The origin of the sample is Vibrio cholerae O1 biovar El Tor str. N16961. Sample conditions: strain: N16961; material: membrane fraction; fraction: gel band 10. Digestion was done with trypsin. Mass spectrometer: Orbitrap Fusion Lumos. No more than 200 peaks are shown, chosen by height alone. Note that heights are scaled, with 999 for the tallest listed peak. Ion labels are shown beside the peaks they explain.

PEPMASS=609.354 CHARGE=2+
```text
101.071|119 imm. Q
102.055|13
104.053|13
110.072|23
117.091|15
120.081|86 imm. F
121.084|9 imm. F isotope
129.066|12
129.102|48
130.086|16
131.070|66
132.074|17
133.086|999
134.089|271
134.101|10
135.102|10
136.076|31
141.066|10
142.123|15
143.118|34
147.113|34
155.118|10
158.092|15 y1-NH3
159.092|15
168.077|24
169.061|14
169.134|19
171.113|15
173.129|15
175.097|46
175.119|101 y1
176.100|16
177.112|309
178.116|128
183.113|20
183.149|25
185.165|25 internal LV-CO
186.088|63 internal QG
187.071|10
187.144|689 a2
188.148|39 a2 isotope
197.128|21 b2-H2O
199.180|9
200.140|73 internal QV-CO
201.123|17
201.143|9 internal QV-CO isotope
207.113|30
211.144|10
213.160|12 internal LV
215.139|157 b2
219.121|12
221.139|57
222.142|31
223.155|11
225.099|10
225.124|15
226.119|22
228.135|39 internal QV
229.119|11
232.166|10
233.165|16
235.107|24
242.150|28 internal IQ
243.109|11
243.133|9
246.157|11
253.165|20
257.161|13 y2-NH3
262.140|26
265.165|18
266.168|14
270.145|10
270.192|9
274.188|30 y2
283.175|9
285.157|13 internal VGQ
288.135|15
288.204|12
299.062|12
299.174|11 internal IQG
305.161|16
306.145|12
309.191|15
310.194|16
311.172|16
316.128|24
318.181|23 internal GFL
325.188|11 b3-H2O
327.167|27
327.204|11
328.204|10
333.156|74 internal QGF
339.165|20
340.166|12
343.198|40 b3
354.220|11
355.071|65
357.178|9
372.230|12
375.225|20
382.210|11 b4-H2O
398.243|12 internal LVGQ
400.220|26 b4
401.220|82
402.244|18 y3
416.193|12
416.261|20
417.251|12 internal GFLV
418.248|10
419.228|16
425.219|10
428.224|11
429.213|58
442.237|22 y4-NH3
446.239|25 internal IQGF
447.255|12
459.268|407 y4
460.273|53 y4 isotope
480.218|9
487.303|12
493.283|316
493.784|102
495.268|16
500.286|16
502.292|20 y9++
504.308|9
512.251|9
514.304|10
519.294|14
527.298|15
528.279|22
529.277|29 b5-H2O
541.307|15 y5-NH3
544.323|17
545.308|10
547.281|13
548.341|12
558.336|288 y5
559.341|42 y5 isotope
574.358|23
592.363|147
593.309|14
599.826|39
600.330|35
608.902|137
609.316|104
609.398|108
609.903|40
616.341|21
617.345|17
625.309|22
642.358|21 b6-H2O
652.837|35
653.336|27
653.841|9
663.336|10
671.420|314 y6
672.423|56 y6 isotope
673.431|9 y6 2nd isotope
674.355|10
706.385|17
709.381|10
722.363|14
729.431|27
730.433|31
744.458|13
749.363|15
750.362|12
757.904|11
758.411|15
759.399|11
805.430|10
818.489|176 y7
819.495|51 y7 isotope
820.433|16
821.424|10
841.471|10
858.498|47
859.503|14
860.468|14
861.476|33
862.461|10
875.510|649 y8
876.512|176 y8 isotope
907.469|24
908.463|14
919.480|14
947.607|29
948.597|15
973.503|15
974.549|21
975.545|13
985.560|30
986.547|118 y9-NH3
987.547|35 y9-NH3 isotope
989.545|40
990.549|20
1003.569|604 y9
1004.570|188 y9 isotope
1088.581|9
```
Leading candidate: TIQGFLVGQVR
Conf.: almost certain, 99%
Molecular formula: C55H92N16O15
Monoisotopic mass: 1216.6928 Da
Explained intensity: 49%
Residues whose order the peaks leave open: T1-I2